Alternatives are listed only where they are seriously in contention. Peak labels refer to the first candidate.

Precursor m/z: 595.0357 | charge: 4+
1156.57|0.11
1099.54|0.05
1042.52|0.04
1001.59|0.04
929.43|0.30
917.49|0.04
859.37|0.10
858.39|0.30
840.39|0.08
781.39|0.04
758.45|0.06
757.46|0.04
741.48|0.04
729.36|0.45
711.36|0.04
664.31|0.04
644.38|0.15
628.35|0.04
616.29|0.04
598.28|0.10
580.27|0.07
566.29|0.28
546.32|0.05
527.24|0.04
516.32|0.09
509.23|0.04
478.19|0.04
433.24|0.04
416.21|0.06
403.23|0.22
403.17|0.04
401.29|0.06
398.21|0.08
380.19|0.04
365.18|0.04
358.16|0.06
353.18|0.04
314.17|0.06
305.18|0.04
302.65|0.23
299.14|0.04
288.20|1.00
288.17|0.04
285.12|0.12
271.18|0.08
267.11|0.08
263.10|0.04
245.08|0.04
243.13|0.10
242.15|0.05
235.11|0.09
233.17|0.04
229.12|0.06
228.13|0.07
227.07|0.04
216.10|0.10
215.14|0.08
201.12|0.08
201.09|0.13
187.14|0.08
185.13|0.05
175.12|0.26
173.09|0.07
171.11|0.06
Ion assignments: y1+ at 175.12, y2+ at 288.20, y3+ at 403.23, y4+ at 566.29, y5+ at 729.36, y5++ at 365.18, y7+ at 929.43, y8+ at 1042.52, y9+ at 1099.54, y10+ at 1156.57, b5+ at 416.21, b7+ at 616.29, y2-NH3+ at 271.18, y6-H2O+ at 840.39, b4-H2O+ at 285.12, b5-H2O+ at 398.21, b6-H2O+ at 527.24, b7-H2O+ at 598.28, b8-H2O+ at 711.36, internal-GL at 171.11, internal-EA-CO at 173.09, internal-AL at 185.13, internal-TI-CO at 187.14, internal-EA at 201.09, internal-DL-CO at 201.12, internal-TI at 215.14, internal-TGG at 216.10, internal-ED-H2O at 227.07, internal-GGL at 228.13, internal-DL at 229.12, internal-DF-CO at 235.11, internal-GLA at 242.15, internal-IE at 243.13, internal-ED at 245.08, internal-DF at 263.10, internal-IEA at 314.17, internal-LED at 358.16
Best match: GGSTIEALEDFTGGLAEYYDLR 99%
Chemical formula: C105H157N25O38
Calculated mass: 2376.1121 Da
Intensity explained: 72%
Organism: Echinococcus multilocularis

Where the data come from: Biological source: Echinococcus multilocularis. Sample conditions: material: metacestode vesicle tissue; method: nanoLC C18, Q Exactive, data-dependent label-free. Proteolysis was carried out with trypsin. MS2 fragmentation method: HCD.